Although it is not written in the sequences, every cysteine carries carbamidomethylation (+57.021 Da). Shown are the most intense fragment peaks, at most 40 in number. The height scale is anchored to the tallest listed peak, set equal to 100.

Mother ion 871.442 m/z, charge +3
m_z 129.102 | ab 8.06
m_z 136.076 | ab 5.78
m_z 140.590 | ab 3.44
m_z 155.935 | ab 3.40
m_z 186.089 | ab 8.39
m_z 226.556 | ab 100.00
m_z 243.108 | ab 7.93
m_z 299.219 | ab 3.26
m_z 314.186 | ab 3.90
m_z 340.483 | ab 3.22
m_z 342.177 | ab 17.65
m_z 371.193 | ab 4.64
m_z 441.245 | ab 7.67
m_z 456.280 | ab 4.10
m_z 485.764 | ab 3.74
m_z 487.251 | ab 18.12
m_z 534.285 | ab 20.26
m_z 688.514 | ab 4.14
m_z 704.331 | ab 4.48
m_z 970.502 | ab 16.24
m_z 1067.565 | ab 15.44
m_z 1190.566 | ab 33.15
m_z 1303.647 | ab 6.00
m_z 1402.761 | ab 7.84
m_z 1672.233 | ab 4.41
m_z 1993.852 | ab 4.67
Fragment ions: imm Y = 136.076, b4 = 456.280, y8²⁺ = 485.764, y9²⁺ = 534.285, y8 = 970.502, y9 = 1067.565
Shortlist: {"LKDVPDANYLSTNNPPQGEVWVR": "low, 60%", "none of these": "low, 40%"}
Precursor neutral mass: 2611.304 Da

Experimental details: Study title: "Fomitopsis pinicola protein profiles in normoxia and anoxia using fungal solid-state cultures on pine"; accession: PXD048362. Sample species: Fomitopsis pinicola. The peptides come from proteins digested with trypsin. Data were collected on Orbitrap Exploris 480.